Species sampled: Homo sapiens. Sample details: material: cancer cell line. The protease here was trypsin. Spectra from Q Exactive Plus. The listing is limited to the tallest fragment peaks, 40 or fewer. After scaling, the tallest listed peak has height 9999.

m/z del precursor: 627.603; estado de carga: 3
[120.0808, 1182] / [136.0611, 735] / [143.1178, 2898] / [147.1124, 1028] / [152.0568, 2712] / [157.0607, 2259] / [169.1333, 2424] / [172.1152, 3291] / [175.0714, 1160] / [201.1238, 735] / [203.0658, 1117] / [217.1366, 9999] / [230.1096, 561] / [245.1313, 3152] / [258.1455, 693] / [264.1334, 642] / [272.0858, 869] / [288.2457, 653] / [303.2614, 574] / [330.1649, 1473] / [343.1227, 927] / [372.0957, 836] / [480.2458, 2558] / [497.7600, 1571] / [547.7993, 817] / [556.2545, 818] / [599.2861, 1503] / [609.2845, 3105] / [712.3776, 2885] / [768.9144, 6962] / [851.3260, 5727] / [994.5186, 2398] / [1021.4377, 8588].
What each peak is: 147.11: y1, 480.25: y4, 851.33: y6, 1021.44: y8, 609.28: y10++, 203.07: b2, 258.15: y2-H2O, 272.09: b3-H2O, 343.12: b4-H2O, 175.07: a2, 120.08: F immonium
Rank 1: SDSASSEPVGIY(ph)QGFEK (fairly high)
Modifications: phosphorylation on Y12 | Chemical formula: C78H118N19O33P | Explained intensity: 35% | Backbone bonds with an ion: 6 of 16 | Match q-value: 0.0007 | From protein: Protein kinase C delta type (PRKCD, Q05655) | Position in protein: 302-318 | Species: Homo sapiens | Observed mass: 1879.787 Da | Order not fixed by the main ion series: S1-D2, S3-E7, P8-V9, G10-I11, Y12-Q13, G14-E16